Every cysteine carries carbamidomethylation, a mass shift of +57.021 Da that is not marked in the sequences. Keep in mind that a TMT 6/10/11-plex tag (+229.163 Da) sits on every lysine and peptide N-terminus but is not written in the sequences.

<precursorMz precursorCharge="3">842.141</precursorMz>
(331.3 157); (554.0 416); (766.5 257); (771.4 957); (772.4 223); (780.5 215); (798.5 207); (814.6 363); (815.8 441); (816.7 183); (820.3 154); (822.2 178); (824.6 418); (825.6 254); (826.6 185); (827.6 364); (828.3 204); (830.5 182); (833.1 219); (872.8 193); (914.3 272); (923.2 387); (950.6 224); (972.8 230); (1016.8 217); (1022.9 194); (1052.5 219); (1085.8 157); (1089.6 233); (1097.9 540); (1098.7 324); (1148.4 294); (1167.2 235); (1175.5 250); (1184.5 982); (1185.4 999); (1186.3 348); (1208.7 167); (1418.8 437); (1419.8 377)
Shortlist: {"TYGTNAIRPIGVSAITVVGSYR": "99%"}
Molecular formula: C110[13C]4H187N30[15N]O33
Bond coverage: 12 of 21
Protein match: Uncharacterized protein (Synpcc7942_1434, Q31NA5)
Residues: 116-137
Organism: Synechococcus elongatus
Measured neutral mass: 2523.401 Da
Residues whose order the peaks leave open: Y2-N5, A6-I7, P9-I10, G11-V12, V18-Y21
What each peak is:
- 331.3: b1
- 554.0: b8++
- 766.5: b5
- 771.4: b13-H2O++
- 780.5: b13++
- 815.8: b14++
- 872.8: b15++
- 914.3: b16-H2O++
- 923.2: b16++
- 950.6: b7
- 972.8: b17++
- 1052.5: y10
- 1089.6: b8-NH3
- 1097.9: y21++
- 1175.5: b21++
- 1208.7: y12
- 1418.8: y14
- 1419.8: y14 M+1

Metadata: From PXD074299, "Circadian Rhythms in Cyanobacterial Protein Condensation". Species: Synechococcus elongatus PCC 7942 = FACHB-805. The study asks how the circadian clock controls glycogen metabolism in the cyanobacterium Synechococcus elongatus PCC 7942, focusing on rhythmic condensation of glycogen synthase GlgA. Cells collected at dawn and dusk were separated into insoluble pellet and soluble supernatant fractions, and their proteomes were compared by TMT-labelled quantitative proteomics. The sample: strain: PCC 7942; time: dawn; extract: insoluble pellet fraction. Digestion protease: trypsin. The instrument in this experiment was Orbitrap Fusion Lumos; ions were fragmented by CID. Fragment tolerance: 0.5 m/z.